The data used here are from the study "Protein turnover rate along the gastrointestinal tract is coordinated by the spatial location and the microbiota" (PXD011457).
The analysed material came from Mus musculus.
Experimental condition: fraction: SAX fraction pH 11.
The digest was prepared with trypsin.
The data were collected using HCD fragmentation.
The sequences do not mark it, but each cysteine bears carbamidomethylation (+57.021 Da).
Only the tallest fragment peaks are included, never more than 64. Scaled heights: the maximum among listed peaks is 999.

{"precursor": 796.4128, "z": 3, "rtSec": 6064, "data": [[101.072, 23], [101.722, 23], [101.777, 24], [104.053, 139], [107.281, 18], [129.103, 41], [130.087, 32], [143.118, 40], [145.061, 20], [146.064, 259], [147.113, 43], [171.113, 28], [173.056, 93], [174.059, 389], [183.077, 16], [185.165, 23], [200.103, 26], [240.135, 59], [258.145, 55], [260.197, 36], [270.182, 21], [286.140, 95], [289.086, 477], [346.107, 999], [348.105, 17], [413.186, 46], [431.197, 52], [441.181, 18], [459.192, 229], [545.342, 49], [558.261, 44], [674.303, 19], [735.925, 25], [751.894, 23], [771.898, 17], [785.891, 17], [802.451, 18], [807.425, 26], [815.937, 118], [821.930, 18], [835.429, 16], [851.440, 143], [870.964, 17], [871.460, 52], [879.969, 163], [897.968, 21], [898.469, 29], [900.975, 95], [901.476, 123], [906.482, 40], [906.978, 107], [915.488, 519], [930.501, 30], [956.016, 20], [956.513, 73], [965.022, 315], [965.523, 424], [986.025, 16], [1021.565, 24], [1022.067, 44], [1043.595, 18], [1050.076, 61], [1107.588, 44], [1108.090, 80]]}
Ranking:
1. [Acetyl]-MDGLVAQCSARLLQQEREIK (very strong, 99%)
Modified residues: acetylation on the N-terminus | Elemental formula: C99H171N31O33S2 | Calculated mass: 2386.2097 Da | Matched intensity: 86% | Bonds covered: 13 of 19 | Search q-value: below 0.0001 | From protein: Arginine--tRNA ligase, cytoplasmic (Rars1, Q9D0I9) | Location: 1-20 | Organism: Mus musculus
Matched peaks: 147.11 [y1 +K], 260.20 [y2 +I], 545.34 [y4 +RE], 930.50 [y7 +QQE], 1043.60 [y8 +L], 735.93 [y12²⁺], 815.94 [y13²⁺ +C], 879.97 [y14²⁺ +Q], 915.49 [y15²⁺ +A], 965.02 [y16²⁺ +V], 1021.57 [y17²⁺ +L], 1050.08 [y18²⁺ +G], 1107.59 [y19²⁺ +D], 174.06 [b1 +[Acetyl]-M], 289.09 [b2 +D], 346.11 [b3 +G], 459.19 [b4 +L], 558.26 [b5 +V], 129.10 [y1-H2O], 130.09 [y1-NH3], 807.43 [y13-NH3²⁺], 870.96 [y14-H2O²⁺], 871.46 [y14-NH3²⁺], 906.48 [y15-H2O²⁺], 906.98 [y15-NH3²⁺], 956.02 [y16-H2O²⁺], 956.51 [y16-NH3²⁺], 441.18 [b4-H2O], 146.06 [a1], 431.20 [a4], 143.12 [int(GL-CO)], 145.06 [int(DG-CO)], 171.11 [int(GL)], 173.06 [int(DG)], 200.10 [int(AQ)], 270.18 [int(GLV)], 286.14 [int(DGL)], 101.07 [immonium Q], 104.05 [immonium M], 965.52 [y16²⁺+i], 1022.07 [y17²⁺+i], 1108.09 [y19²⁺+i]